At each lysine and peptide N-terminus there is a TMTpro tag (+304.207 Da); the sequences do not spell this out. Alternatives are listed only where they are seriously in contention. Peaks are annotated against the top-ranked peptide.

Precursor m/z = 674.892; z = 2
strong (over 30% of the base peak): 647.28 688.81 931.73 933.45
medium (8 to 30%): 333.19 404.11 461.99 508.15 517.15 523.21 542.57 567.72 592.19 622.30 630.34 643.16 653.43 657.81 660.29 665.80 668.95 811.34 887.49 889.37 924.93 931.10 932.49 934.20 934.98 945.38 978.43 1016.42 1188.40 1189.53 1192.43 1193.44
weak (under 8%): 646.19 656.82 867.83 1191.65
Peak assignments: 333.19 y3 | 404.11 b1 | 461.99 y4 | 517.15 b2 | 630.34 b3 | 665.80 p-H2O++ | 887.49 b5 | 945.38 y8 | 1016.42 b6
Candidates, best first: {"VLLQEEGTR": "almost certain"}
Mods: only the fixed ones
Elemental formula: C52[13C]7H102N14[15N]2O19
Calculated monoisotopic mass: 1347.7683 Da
Cleavages seen: 5 of 8
Taxon: Homo sapiens
Residues the ladder does not order: Q4-E5, G7-R9

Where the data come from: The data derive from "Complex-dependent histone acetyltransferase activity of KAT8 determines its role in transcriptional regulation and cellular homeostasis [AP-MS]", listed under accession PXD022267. This one is from Homo sapiens. The sample: strain: THP-1; material: cells, anti-FLAG immunoprecipitate; treatment: anti-FLAG pull-down; mixed bait: parental, FLAG-KANSL2, FLAG-KANSL3, FLAG-KAT8. For digestion, trypsin was used. Instrument used: Orbitrap Fusion Lumos. Fragmentation used: CID. Fragment masses are of low resolution, good to about 0.5 m/z.